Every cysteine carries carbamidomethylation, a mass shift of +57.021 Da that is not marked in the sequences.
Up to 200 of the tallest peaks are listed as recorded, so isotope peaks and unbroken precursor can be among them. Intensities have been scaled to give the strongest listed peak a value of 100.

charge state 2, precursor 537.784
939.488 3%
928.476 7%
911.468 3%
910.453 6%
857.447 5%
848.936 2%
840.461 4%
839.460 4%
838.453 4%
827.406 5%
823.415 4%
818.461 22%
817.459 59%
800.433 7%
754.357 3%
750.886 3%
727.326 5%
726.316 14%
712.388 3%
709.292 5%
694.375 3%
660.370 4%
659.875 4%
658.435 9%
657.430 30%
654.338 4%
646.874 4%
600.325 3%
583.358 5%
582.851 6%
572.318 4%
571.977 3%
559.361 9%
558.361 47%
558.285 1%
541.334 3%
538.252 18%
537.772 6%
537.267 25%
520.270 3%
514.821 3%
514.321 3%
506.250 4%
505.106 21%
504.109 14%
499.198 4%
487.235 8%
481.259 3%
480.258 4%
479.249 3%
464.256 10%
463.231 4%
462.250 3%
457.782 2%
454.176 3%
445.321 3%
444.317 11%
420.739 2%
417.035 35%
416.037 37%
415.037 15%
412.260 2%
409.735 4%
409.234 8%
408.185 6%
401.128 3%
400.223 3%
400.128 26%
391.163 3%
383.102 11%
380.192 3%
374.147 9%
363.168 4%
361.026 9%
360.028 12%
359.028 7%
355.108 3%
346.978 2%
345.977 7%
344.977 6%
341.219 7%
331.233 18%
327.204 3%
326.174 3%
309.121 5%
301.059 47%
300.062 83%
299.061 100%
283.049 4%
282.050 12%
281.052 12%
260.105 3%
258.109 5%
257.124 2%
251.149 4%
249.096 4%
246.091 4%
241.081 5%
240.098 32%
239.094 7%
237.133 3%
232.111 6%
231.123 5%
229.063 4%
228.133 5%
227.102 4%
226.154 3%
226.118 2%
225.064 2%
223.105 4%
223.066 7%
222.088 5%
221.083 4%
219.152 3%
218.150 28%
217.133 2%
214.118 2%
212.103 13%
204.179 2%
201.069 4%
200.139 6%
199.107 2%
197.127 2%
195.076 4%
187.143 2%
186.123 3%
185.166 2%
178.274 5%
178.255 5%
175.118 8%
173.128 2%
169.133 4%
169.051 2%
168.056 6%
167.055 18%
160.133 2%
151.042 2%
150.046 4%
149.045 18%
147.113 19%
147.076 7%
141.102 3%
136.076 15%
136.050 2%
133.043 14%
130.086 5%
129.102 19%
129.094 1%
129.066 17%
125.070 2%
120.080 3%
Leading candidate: EQCVNLLAK (secure, 99%)
Elemental formula: C45H79N13O15S | Theoretical neutral mass: 1073.5539 Da | Explained intensity: 32% | Bonds covered: 7 of 8 | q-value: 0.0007 | Measured neutral mass: 1073.553 Da | Order taken from the database: E1-Q2
What each peak is:
y1-H2O+ 129.102
y1-NH3+ 130.086
imm. C(cam) 133.043
y1+ 147.113
y2-H2O+ 200.139
y2+ 218.150
y2+ 13C 219.152
b2-H2O+ 240.098
b2-NH3+ 241.081
b2+ 258.109
internal VNL 327.204
y3+ 331.233
internal NLL 341.219
internal CVN 374.147
b3-H2O+ 400.128
b3-H2O+ 13C 401.128
y7++ 409.234
y7++ 13C 409.735
y4+ 444.317
y4+ 13C 445.321
internal CVNL 487.235
b4-H2O+ 499.198
y5-NH3+ 541.334
y5+ 558.361
y5+ 13C 559.361
y6+ 657.430
y6+ 13C 658.435
y7-NH3+ 800.433
y7+ 817.459
y7+ 13C 818.461
b8-H2O+ 910.453

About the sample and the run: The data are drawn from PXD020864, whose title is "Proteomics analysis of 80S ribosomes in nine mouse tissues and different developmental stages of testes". The sample comes from Mus musculus. Sample details: material: kidney; time: adult; extract: 80S ribosome (monosome) proteins. Proteins were cut into peptides with trypsin. Spectra were recorded on Orbitrap Fusion Lumos using HCD fragmentation.